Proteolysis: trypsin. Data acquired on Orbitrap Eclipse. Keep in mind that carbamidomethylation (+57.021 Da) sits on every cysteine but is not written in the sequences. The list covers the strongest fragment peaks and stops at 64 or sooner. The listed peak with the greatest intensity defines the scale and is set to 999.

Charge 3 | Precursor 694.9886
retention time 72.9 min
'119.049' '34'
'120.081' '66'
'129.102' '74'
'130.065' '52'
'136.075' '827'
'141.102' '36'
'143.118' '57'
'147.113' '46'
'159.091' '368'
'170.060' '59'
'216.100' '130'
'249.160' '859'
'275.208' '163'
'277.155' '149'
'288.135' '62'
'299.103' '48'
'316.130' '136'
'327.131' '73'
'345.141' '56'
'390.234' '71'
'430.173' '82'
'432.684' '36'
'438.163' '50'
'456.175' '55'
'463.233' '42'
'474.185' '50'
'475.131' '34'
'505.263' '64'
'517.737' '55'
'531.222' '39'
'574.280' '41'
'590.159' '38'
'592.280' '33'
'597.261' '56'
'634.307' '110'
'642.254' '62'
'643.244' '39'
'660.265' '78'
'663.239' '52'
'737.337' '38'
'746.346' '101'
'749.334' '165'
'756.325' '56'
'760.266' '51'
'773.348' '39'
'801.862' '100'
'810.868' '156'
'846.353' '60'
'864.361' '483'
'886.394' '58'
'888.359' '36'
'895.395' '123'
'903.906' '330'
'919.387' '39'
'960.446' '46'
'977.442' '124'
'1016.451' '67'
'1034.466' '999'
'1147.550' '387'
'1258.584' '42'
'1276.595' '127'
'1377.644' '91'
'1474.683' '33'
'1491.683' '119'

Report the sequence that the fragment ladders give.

The precursor has m/z 694.9886 and charge 3+, which gives a neutral mass of 2081.944 Da.

Reading from the C-terminal end, the y series starts at water plus a proton (19.018):
y1 147.113: +128.095 = K
y2 275.208: +128.095 = K
y3 390.234: +115.026 = D
y4 505.263: +115.029 = D
y5 634.307: +129.044 = E
y6 749.334: +115.027 = D
y7 864.361: +115.027 = D
y8 977.442: +113.081 = L/I
y9 1034.466: +57.024 = G
y10 1147.550: +113.084 = L/I
y11 1276.595: +129.045 = E
y12 1377.644: +101.049 = T
y13 1491.683: +114.039 = N
What remains between the final y ion and the whole peptide (MH+)? 591.27 = unidentified residues

The b series is read from the N-terminus and starts from a proton (1.007):
b2 277.155: +276.148 = maybe L/I + Y; order not shown
b3 463.233: +186.078 = W
b4 592.280: +129.047 = E

From these steps alone: [gap 276.148]WENTELGLDDEDDKK. Mass does not tell L from I, so L stands for either.

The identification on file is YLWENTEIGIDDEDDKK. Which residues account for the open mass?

276.148: YL, 276.147 by calculation
Calculated mass 2081.943 Da; observed 2081.944 Da.

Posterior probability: 99%
Peak labels:
mz,ion
129.102,y(1)-H2O
136.075,Y immonium
147.113,y(1)
159.091,W immonium
216.100,int(NT)
249.160,a(2)
275.208,y(2)
277.155,b(2)
288.135,int(WE-CO)
316.130,int(WE)
327.131,int(ENT-H2O)
345.141,int(ENT)
390.234,y(3)
430.173,int(WEN)
432.684,y(7)(2+)
463.233,b(3)
474.185,int(ENTE)
475.131,int(DDED)
505.263,y(4)
517.737,y(9)(2+)
531.222,int(WENT)
574.280,y(10)(2+)
592.280,b(4)
634.307,y(5)
737.337,y(13)-H2O(2+)
746.346,y(13)(2+)
749.334,y(6)
801.862,y(14)-H2O(2+)
810.868,y(14)(2+)
846.353,y(7)-H2O
864.361,y(7)
895.395,y(15)-NH3(2+)
903.906,y(15)(2+)
919.387,b(7)-NH3
960.446,y(16)(2+)
977.442,y(8)
1016.451,y(9)-H2O
1034.466,y(9)
1147.550,y(10)
1258.584,y(11)-H2O
1276.595,y(11)
1377.644,y(12)
1491.683,y(13)